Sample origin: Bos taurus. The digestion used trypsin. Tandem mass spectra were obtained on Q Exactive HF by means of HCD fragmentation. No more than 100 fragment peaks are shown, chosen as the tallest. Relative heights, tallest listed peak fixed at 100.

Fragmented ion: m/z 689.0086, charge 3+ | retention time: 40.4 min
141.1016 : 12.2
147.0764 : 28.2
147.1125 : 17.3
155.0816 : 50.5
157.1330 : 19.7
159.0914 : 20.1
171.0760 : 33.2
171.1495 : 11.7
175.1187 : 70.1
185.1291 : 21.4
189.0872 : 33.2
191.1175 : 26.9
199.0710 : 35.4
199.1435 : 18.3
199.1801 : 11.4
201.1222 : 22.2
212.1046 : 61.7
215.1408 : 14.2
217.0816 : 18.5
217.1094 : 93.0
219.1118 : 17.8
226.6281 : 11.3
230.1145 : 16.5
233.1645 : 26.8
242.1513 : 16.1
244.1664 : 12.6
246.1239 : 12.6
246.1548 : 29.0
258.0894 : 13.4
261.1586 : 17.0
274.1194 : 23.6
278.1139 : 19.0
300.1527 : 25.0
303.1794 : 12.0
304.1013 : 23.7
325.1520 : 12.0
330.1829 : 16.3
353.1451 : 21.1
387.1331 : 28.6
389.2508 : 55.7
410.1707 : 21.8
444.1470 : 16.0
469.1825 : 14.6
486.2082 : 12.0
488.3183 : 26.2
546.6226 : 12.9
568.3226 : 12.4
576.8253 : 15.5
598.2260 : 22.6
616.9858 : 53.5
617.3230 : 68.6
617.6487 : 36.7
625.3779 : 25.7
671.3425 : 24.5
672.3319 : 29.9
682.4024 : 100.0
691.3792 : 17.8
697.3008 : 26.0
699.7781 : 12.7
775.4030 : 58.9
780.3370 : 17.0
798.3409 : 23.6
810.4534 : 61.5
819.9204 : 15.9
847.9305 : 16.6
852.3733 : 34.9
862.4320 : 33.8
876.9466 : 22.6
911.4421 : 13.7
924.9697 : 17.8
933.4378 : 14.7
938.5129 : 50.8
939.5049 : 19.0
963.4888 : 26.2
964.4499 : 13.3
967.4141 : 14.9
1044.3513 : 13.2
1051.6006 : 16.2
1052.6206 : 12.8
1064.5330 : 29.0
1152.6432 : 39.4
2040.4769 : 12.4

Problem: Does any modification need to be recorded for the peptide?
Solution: Yes, as follows: carbamidomethylation on C7.

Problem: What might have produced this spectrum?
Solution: ESPGGPC[Carbamidomethyl]EVTLQQGHVTLR
Certainty: 0.99

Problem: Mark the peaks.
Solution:
175.1187 y1
189.0872 a2
199.0710 b2-H2O
212.1046 internal PGG
217.0816 b2
353.1451 b4-H2O
387.1331 internal PC[Carbamidomethyl]E
389.2508 y3
410.1707 b5-H2O
469.1825 internal PGGPC[Carbamidomethyl]
488.3183 y4
576.8253 y10++
598.2260 internal PGGPC[Carbamidomethyl]E
616.9858 y17+++
617.3230 y17+++ isotope
625.3779 y5
682.4024 y6
780.3370 b15-H2O++
810.4534 y7
847.9305 y15++
924.9697 y17++
938.5129 y8
1051.6006 y9
1152.6432 y10